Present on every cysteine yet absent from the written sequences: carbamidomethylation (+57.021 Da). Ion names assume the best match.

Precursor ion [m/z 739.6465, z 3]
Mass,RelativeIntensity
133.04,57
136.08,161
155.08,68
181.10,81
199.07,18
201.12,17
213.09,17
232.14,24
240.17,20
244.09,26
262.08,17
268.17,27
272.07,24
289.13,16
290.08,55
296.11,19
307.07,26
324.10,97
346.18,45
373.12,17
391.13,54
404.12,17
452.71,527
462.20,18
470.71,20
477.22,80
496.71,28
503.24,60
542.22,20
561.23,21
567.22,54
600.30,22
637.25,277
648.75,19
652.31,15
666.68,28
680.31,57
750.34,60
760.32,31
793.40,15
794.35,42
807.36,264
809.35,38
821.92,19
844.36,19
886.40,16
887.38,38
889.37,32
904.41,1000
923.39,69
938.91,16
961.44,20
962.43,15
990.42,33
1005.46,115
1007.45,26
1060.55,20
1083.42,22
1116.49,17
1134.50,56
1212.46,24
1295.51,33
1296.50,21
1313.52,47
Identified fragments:
  232.14 y2
  346.18 y3
  477.22 y4
  637.25 y5
  750.34 y6
  807.36 y7
  904.41 y8
  452.71 y8++
  1005.46 y9
  503.24 y9++
  1134.50 y10
  324.10 b2
  567.22 b4
  680.31 b5
  794.35 b6
  923.39 b7
  462.20 b7++
  1083.42 b8
  542.22 b8++
  1212.46 b9
  1313.52 b10
  887.38 y8-NH3
  1116.49 y10-H2O
  938.91 y16-NH3++
  1295.51 b10-H2O
  1296.50 b10-NH3
  648.75 b10-NH3++
  296.11 a2
  652.31 a5
  155.08 internal PG
  244.09 internal NE
  262.08 internal EC-CO
  268.17 internal PGI
  272.07 internal EC-H2O
  289.13 internal CK
  290.08 internal EC
  373.12 internal CET-H2O
  391.13 internal CET
  404.12 internal NEC
  133.04 Imm-C(cam)
  136.08 Imm-Y
Best hit: YCKDINECETPGICMNGR
How sure: confident, 99%
Other contenders: none close
Calculated mass: 2215.9119 Da; Precursor mass error: +2.6 ppm; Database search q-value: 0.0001; From protein: Fibrillin-1 (Fbn1, Q61554); Protein's organism: Mus musculus; Measured neutral mass: 2215.918 Da; Order not fixed by the main ion series: Y1-C2, K3-D4, G17-R18

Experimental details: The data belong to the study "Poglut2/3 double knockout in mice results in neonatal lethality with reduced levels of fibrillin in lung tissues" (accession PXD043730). Species sampled: Mus musculus. The peptides come from proteins digested with trypsin. Acquisition details: instrument Q Exactive, fragmentation HCD.